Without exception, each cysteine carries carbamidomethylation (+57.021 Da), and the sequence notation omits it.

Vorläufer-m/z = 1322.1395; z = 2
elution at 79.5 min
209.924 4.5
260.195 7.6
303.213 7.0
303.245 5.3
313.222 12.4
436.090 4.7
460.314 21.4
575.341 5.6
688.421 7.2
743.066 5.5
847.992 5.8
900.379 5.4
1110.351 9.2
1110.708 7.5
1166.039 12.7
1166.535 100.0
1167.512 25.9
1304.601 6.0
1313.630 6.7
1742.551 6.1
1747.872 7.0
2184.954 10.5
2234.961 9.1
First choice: KAIPPGCGDEVEEEDESILDTVIK
Confidence: 90%
Next best: none in contention
Elemental formula: C112H183N27O44S | Monoisotopic mass: 2642.2633 Da | Mass error: +0.4 ppm | Protein match: Complexin-1 (CPLX1, O14810) | Location: 99-122 | Neutral mass: 2642.264 Da | Order not shown by the fragments: K1-I3, P4-D9, E10-I18, T21-V22, I23-K24
Identified fragments:
209.924 4.5 [?]
260.195 7.6 [y2]
303.213 7.0 [?]
303.245 5.3 [?]
313.222 12.4 [b3]
436.090 4.7 [?]
460.314 21.4 [y4]
575.341 5.6 [y5]
688.421 7.2 [y6]
743.066 5.5 [?]
847.992 5.8 [?]
900.379 5.4 [?]
1110.351 9.2 [?]
1110.708 7.5 [?]
1166.039 12.7 [y21++]
1166.535 100.0 [?]
1167.512 25.9 [?]
1304.601 6.0 [?]
1313.630 6.7 [precursor-NH3++]
1742.551 6.1 [?]
1747.872 7.0 [y15]
2184.954 10.5 [?]
2234.961 9.1 [?]

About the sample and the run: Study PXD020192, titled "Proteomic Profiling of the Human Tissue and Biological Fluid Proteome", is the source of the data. This one is from Homo sapiens. Recorded for this sample: material: frontal cortex; clinical group: normal. Cleaved with trypsin. Tandem mass spectra were obtained on Q Exactive HF by means of HCD fragmentation.